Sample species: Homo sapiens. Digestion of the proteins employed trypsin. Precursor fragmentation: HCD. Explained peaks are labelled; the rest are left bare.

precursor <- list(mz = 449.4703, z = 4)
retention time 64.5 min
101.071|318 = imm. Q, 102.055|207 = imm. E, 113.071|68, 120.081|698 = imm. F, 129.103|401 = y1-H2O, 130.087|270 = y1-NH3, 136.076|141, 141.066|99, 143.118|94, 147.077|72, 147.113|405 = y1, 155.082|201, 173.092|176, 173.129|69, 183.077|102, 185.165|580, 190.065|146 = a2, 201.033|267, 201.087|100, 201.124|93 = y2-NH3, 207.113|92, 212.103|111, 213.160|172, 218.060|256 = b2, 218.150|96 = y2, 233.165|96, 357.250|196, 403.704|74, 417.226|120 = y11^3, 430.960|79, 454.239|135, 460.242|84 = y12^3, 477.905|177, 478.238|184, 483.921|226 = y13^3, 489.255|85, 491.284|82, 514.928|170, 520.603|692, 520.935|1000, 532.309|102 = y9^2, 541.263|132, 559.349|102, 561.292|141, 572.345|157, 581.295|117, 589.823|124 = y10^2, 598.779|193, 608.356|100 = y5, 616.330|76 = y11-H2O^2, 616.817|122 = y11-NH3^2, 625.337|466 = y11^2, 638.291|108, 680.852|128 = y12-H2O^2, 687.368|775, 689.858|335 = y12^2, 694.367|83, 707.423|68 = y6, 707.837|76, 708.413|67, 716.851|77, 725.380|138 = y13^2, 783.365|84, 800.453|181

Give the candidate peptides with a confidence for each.
GC[+57.0215]QAEADRAEVSRFAK
How sure: 0.99

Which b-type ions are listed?
b2.

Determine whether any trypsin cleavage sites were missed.
The number of missed sites is 2: after R8 and R13.

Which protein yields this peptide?
RRP12-like protein (RRP12, Q5JTH9), residues 672 to 687.

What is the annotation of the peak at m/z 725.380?
The ion y13^2 gives the peak at m/z 725.380; it corresponds to the last 13 residues (AEADRAEVSRFAK), charge 2+.